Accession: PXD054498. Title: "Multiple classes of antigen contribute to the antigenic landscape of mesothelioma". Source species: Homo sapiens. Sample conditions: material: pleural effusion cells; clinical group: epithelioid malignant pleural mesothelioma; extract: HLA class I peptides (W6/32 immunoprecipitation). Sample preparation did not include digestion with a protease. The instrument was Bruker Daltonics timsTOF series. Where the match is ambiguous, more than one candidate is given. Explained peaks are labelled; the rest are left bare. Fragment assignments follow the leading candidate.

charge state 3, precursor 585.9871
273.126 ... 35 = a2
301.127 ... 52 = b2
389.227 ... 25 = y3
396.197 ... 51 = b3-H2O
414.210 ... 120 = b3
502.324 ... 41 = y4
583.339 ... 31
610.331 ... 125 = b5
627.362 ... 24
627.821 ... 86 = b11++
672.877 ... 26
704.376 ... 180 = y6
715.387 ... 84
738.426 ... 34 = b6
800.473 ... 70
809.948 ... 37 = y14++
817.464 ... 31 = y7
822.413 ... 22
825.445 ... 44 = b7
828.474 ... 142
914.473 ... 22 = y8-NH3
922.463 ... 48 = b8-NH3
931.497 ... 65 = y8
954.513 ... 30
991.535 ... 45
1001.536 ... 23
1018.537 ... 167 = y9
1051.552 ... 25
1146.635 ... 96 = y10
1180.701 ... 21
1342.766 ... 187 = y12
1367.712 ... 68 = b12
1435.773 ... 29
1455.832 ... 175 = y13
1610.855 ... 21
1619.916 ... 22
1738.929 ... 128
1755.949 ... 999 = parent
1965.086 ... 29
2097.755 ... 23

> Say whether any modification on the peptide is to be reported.
Nope.

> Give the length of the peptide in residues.
Number of residues: 15.

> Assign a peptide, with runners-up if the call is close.
HYIPVKSNLSDLLEK
P(correct): 99%
Could also be: none

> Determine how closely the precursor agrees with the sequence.
Calculation gives m/z 585.9928, hence an error of -9.8 ppm.